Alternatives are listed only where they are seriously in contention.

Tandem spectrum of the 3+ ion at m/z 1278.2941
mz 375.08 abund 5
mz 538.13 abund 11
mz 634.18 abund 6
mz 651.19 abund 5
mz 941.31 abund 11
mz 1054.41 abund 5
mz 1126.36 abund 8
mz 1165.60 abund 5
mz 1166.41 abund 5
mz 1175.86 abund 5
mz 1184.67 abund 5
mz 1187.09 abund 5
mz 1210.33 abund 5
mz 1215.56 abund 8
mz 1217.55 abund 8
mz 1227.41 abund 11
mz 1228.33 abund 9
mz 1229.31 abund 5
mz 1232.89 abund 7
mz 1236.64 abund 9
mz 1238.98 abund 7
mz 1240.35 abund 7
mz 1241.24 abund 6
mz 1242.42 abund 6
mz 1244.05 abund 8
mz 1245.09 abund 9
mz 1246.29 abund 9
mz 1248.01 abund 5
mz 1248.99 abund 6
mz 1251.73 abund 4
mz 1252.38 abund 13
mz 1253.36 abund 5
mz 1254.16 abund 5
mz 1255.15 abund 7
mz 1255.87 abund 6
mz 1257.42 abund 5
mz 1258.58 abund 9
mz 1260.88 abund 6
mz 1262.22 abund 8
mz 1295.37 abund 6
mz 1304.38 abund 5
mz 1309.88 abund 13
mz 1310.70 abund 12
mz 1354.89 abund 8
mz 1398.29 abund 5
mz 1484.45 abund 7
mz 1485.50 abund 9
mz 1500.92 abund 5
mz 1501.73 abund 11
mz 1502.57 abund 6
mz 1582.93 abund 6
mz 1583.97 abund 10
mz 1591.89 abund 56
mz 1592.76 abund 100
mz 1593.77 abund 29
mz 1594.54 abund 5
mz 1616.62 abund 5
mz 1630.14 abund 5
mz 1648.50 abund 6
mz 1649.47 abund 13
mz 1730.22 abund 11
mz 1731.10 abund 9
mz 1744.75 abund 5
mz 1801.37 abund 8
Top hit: [Carbamidomethyl]-FAVYLPPQAESGKC[Carbamidomethyl]PALYWLSGLTC[Carbamidomethyl]TEQNFISK
Probability correct: 35%
Neutral mass: 3831.860 Da
Peak assignments:
mz 375.08 abund 5 <b3>
mz 538.13 abund 11 <b4>
mz 634.18 abund 6 <?>
mz 651.19 abund 5 <b5>
mz 941.31 abund 11 <?>
mz 1054.41 abund 5 <?>
mz 1126.36 abund 8 <y9>
mz 1165.60 abund 5 <?>
mz 1166.41 abund 5 <?>
mz 1175.86 abund 5 <?>
mz 1184.67 abund 5 <?>
mz 1187.09 abund 5 <?>
mz 1210.33 abund 5 <?>
mz 1215.56 abund 8 <?>
mz 1217.55 abund 8 <?>
mz 1227.41 abund 11 <y10>
mz 1228.33 abund 9 <y10 iso1>
mz 1229.31 abund 5 <?>
mz 1232.89 abund 7 <?>
mz 1236.64 abund 9 <?>
mz 1238.98 abund 7 <?>
mz 1240.35 abund 7 <?>
mz 1241.24 abund 6 <?>
mz 1242.42 abund 6 <?>
mz 1244.05 abund 8 <?>
mz 1245.09 abund 9 <?>
mz 1246.29 abund 9 <?>
mz 1248.01 abund 5 <?>
mz 1248.99 abund 6 <?>
mz 1251.73 abund 4 <?>
mz 1252.38 abund 13 <?>
mz 1253.36 abund 5 <?>
mz 1254.16 abund 5 <?>
mz 1255.15 abund 7 <?>
mz 1255.87 abund 6 <?>
mz 1257.42 abund 5 <?>
mz 1258.58 abund 9 <y21(2+)>
mz 1260.88 abund 6 <?>
mz 1262.22 abund 8 <?>
mz 1295.37 abund 6 <?>
mz 1304.38 abund 5 <?>
mz 1309.88 abund 13 <?>
mz 1310.70 abund 12 <?>
mz 1354.89 abund 8 <?>
mz 1398.29 abund 5 <?>
mz 1484.45 abund 7 <?>
mz 1485.50 abund 9 <?>
mz 1500.92 abund 5 <?>
mz 1501.73 abund 11 <?>
mz 1502.57 abund 6 <?>
mz 1582.93 abund 6 <y28-H2O(2+)>
mz 1583.97 abund 10 <?>
mz 1591.89 abund 56 <y28(2+)>
mz 1592.76 abund 100 <?>
mz 1593.77 abund 29 <?>
mz 1594.54 abund 5 <?>
mz 1616.62 abund 5 <?>
mz 1630.14 abund 5 <?>
mz 1648.50 abund 6 <y29(2+)>
mz 1649.47 abund 13 <?>
mz 1730.22 abund 11 <y30(2+)>
mz 1731.10 abund 9 <?>
mz 1744.75 abund 5 <?>
mz 1801.37 abund 8 <?>

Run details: The proteins had been digested by trypsin. Fragmentation mode: CID. Fragment m/z values are accurate only to about 0.5.